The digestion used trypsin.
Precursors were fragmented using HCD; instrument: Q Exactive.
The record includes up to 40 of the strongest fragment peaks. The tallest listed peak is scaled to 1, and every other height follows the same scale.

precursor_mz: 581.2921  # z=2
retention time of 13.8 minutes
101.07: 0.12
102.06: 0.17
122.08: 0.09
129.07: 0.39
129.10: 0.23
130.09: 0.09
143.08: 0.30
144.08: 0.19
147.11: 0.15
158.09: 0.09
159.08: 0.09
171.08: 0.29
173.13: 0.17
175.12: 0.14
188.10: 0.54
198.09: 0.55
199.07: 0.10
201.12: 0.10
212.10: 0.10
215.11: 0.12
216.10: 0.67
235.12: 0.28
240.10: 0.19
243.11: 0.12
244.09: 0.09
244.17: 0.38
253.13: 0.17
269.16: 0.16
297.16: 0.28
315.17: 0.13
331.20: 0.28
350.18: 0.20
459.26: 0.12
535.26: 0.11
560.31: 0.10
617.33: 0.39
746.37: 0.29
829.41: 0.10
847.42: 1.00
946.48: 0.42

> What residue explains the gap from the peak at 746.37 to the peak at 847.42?
Measured gap 101.05 versus residue mass 101.05: a match to threonine (T).

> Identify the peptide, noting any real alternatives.
NTVTEGTGASPK (confidence 0.99)

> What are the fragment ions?
mz,ion
101.07,int(GA-CO)
102.06,Imm-E
129.07,int(GA)
129.10,y1-H2O
130.09,y1-NH3
147.11,y1
159.08,int(GT)
173.13,int(TV-CO)
188.10,a2
198.09,b2-H2O
199.07,b2-NH3
201.12,int(TV)
216.10,b2
244.17,y2
297.16,b3-H2O
315.17,b3
331.20,y3
459.26,y5
560.31,y6
617.33,y7
746.37,y8
829.41,y9-H2O
847.42,y9
946.48,y10

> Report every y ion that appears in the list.
y1, y2, y3, y5, y6, y7, y8, y9 and y10.

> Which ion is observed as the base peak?
Ion y9 is the peak at m/z 847.42: the last 9 residues (TEGTGASPK), charge 1+.

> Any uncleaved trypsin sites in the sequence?
It has none.